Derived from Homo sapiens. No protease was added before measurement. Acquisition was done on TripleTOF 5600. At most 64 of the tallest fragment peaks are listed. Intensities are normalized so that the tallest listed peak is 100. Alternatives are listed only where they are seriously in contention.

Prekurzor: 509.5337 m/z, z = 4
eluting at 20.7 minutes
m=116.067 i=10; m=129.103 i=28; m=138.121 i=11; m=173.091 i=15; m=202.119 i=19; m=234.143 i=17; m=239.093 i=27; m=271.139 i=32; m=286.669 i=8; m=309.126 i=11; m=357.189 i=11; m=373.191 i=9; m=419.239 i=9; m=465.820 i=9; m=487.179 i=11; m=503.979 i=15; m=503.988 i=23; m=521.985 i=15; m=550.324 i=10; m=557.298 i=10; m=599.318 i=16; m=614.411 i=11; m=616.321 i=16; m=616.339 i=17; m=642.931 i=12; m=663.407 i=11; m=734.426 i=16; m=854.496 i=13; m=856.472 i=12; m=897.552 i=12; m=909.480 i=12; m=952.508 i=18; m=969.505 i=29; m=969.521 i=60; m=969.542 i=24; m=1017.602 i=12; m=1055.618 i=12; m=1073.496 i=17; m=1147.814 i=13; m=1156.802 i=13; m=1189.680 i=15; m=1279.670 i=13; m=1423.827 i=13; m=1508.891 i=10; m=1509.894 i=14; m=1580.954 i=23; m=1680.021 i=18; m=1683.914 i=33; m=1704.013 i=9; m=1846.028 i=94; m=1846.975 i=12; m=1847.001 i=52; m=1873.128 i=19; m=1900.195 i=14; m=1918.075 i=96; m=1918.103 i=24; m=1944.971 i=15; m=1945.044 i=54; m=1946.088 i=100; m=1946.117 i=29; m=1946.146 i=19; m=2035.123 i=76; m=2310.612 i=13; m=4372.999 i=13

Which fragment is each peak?
b3 = 357.189; b5 = 599.318; b7 = 854.496; b8 = 969.505; b12 2+ = 734.426; b13 = 1580.954; b14 = 1683.914; b15 = 1846.975; b15 3+ = 616.339; b16 = 1946.088; y15-NH3 2+ = 909.480; b7-NH3 2+ = 419.239; b8-NH3 = 952.508; a2 = 173.091; a16 = 1918.075; precursor = 2035.123

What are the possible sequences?
AEREIVRDIKEKLCYVA
Confidence in the match: 99%

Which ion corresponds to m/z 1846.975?
The signal at m/z 1846.975 is annotated b15: the first 15 residues (AEREIVRDIKEKLCY), charge 1+.

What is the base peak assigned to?
The ion observed at m/z 1946.088 is b16. It represents the first 16 residues (AEREIVRDIKEKLCYV), charge 1+.

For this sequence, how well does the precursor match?
m/z (calc) = 509.5306; error = +6.1 ppm.